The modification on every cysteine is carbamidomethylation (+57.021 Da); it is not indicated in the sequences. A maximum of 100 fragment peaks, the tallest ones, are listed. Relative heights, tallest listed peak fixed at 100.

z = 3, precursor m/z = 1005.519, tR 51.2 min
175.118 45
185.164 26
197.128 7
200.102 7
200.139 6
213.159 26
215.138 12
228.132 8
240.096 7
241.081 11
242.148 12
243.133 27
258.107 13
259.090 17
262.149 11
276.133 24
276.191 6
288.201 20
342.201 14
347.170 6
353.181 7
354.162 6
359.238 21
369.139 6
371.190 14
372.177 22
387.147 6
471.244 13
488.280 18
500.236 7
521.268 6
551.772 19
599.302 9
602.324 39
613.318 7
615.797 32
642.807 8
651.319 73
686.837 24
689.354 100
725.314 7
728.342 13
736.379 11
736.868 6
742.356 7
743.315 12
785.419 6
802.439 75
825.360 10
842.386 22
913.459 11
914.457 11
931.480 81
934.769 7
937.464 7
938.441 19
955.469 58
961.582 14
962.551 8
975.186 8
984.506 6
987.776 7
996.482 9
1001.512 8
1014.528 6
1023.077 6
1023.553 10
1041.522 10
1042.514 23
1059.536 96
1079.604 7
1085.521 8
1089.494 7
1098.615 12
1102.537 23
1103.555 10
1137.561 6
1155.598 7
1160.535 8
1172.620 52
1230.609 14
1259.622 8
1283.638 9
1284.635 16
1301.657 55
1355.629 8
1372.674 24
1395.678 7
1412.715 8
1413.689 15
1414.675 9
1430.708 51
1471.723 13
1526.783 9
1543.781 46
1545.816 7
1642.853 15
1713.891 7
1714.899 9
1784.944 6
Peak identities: 175.118 y1+, 185.164 a2+, 200.102 int(QA), 200.139 int(NI-CO), 213.159 b2+, 215.138 int(LE-CO), 228.132 int(NI), 240.096 int(EQ-H2O), 241.081 int(EE-H2O), 242.148 int(LQ), 243.133 int(LE), 258.107 int(EQ), 259.090 int(EE), 276.133 int(FQ), 288.201 y2+, 342.201 b3+, 347.170 int(FQA), 353.181 int(ELQ-H2O), 354.162 int(LEE-H2O), 359.238 y3+, 369.139 int(EEQ-H2O), 371.190 int(ELQ), 372.177 int(LEE), 387.147 int(EEQ), 471.244 b4+, 488.280 y4+, 500.236 int(EELQ), 521.268 y9-H2O++, 599.302 b5+, 602.324 y5+, 689.354 y6+, 728.342 b6+, 785.419 y7-NH3+, 802.439 y7+, 825.360 b7-NH3+, 842.386 b7+, 914.457 y8-NH3+, 931.480 y8+, 937.464 b8-H2O+, 938.441 b8-NH3+, 955.469 b8+, 1041.522 y9-H2O+, 1042.514 y9-NH3+, 1059.536 y9+, 1085.521 b9-NH3+, 1102.537 b9+, 1155.598 y10-NH3+, 1172.620 y10+, 1230.609 b10+, 1355.629 b12-NH3+, 1372.674 b12+, 1413.689 y12-NH3+, 1430.708 y12+, 1471.723 b13+, 1543.781 y13+, 1642.853 y14+, 1784.944 y16+
Top hit: LVEEQENIFQAAVLEELQELSNEALR
Reliability: almost certain
Elemental formula: C131H212N34O47; Monoisotopic mass: 3013.5244 Da; Intensity explained: 71%; Backbone bonds with an ion: 22 of 25; Protein match: F-actin-capping protein subunit alpha (CAPZA3, M3Z887); Observed mass: 3013.535 Da

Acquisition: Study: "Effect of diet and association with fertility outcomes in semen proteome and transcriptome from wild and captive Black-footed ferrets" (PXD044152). Sample source (organism): Mustela nigripes. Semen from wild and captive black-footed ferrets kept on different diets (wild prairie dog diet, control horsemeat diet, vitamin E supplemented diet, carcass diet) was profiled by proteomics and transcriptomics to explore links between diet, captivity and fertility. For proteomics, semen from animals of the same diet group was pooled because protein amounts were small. Recorded for this sample: material: semen (pooled by diet group); method: C18 nanoLC 60 min, Orbitrap Exploris 480, data-dependent acquisition. The digest was prepared with trypsin.